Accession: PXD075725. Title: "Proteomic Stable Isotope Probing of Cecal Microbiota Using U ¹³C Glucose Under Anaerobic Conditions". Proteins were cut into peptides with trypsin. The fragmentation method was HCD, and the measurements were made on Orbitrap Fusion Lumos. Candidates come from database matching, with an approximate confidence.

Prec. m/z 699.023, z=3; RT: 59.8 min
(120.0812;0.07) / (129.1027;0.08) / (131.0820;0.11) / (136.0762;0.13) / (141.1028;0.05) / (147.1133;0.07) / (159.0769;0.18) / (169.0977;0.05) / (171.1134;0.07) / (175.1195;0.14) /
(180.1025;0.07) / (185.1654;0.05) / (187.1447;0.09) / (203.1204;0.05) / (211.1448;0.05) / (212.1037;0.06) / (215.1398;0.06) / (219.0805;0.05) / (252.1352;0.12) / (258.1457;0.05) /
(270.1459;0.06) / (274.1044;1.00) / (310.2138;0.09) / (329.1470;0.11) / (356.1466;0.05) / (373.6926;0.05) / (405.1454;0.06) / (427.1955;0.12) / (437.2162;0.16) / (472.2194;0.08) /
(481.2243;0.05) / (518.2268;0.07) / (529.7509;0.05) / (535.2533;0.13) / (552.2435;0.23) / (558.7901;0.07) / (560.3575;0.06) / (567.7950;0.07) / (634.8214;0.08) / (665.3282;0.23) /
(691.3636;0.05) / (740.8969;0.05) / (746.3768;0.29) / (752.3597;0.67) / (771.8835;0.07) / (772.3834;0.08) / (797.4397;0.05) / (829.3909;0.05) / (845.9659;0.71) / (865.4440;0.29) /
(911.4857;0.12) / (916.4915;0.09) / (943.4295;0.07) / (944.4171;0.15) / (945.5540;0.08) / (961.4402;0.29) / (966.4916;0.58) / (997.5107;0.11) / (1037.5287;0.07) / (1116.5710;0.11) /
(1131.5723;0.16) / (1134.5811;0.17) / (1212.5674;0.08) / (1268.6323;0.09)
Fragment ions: none
Proposed sequence: none found
Observed mass: 2094.047 Da